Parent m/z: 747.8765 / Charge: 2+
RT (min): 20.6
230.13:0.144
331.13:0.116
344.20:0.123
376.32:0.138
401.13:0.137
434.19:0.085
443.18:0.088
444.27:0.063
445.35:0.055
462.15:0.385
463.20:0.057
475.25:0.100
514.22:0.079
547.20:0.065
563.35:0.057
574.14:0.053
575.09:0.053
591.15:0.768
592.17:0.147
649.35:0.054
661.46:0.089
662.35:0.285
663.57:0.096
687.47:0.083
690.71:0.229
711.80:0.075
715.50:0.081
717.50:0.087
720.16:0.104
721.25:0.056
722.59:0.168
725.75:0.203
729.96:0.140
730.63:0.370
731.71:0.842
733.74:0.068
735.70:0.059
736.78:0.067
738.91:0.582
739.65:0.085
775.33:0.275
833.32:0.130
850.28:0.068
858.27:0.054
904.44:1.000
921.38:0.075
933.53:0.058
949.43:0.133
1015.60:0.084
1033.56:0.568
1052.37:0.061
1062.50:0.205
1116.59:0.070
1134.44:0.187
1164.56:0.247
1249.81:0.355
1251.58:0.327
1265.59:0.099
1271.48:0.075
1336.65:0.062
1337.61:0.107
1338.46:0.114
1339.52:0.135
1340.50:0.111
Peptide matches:
1) [TMT6plex]-TMEALEETWR | high
Mods: a TMT 6/10/11-plex tag on the N-terminus | Chemical formula: C62[13C]4H104N15[15N]O21S | Calculated mass: 1493.7387 Da | Explained intensity: 45% | Protein match: Spectrin alpha chain, non-erythrocytic 1 (SPTAN1, Q13813) | Organism: Homo sapiens | Order not fixed by the main ion series: M2-E3, E6-T8, W9-R10
Peak assignments: y5 (720.16); y6 (833.32); y7 (904.44); y9 (1164.56); b1 (331.13); b4 (662.35); b5 (775.33); b8 (1134.44); y2-NH3 (344.20); b8-H2O (1116.59); a2 (434.19); a3 (563.35); y3 or b2 (462.15); y4 or b3 (591.15); y8 or b7 (1033.56); prec-H2O²⁺ (738.91); y5 isotope (721.25)

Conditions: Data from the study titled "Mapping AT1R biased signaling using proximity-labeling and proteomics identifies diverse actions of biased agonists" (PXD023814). Taxon: Homo sapiens. Doxycycline-induced AT1R-APEX cells, biotin-phenol/H2O2 labeling, TCA precipitation, streptavidin enrichment, LysC/trypsin on-bead digestion, SL-TMT labeling and pooling, Sep-Pak C18; Orbitrap Fusion / Fusion Lumos LC-MS/MS. Sample details: material: cells (streptavidin-enriched proximity-labeled proteins); genotype: doxycycline-inducible AT1R-APEX overexpression; extract: biotin-streptavidin enrichment; method: TMT multiplexed labeling, Orbitrap. Proteins were digested with trypsin. Fragmentation: CID. Low-resolution MS/MS; allow 0.5 m/z on fragment masses.